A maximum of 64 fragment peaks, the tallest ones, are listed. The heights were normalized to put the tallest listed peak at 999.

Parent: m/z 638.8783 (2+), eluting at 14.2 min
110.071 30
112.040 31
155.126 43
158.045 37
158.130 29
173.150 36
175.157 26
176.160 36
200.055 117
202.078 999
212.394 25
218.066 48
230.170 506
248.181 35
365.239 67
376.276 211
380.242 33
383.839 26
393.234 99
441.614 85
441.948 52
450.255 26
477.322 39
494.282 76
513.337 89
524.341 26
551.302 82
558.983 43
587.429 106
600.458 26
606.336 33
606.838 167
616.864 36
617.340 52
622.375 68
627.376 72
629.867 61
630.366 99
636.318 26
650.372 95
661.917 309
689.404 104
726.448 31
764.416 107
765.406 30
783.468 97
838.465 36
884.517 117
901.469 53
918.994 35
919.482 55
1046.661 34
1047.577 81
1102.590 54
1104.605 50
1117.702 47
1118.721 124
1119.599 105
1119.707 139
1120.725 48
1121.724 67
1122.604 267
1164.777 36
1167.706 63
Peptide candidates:
- (+229.16)-YTGVNHK(+229.16) 90%
Chemical formula: C52[13C]8H95N13[15N]2O15 | Theoretical neutral mass: 1275.7341 Da | Precursor mass error: +6.2 ppm | Explained intensity: 33% | Bond coverage: 6 of 6 | Observed mass: 1275.742 Da | Cleavage: one end was not made by the enzyme | Stretches of unproven order: none
Assignments:
110.071 30 H immonium
112.040 31 ?
155.126 43 ?
158.045 37 ?
158.130 29 ?
173.150 36 ?
175.157 26 ?
176.160 36 ?
200.055 117 ?
202.078 999 ?
212.394 25 ?
218.066 48 ?
230.170 506 intact tag
248.181 35 ?
365.239 67 a_1+
376.276 211 y_1+
380.242 33 ?
383.839 26 ?
393.234 99 b_1+
441.614 85 ?
441.948 52 ?
450.255 26 ?
477.322 39 ?
494.282 76 b_2+
513.337 89 y_2+
524.341 26 ?
551.302 82 b_3+
558.983 43 ?
587.429 106 ?
600.458 26 ?
606.336 33 ?
606.838 167 ?
616.864 36 ?
617.340 52 ?
622.375 68 a_4+
627.376 72 y_3+
629.867 61 prec-H2O++
630.366 99 prec-NH3++
636.318 26 ?
650.372 95 b_4+
661.917 309 ?
689.404 104 ?
726.448 31 y_4+
764.416 107 b_5+
765.406 30 ?
783.468 97 y_5+
838.465 36 ?
884.517 117 y_6+
901.469 53 b_6+
918.994 35 ?
919.482 55 ?
1046.661 34 ?
1047.577 81 ?
1102.590 54 ?
1104.605 50 ?
1117.702 47 ?
1118.721 124 ?
1119.599 105 ?
1119.707 139 ?
1120.725 48 ?
1121.724 67 ?
1122.604 267 ?
1164.777 36 ?
1167.706 63 ?

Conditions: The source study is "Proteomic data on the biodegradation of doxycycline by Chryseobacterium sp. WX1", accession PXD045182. The sample is from Chryseobacterium sp. P567. The peptides result from digestion with trypsin. Tandem mass spectra were obtained on Orbitrap Exploris 480 by means of HCD fragmentation.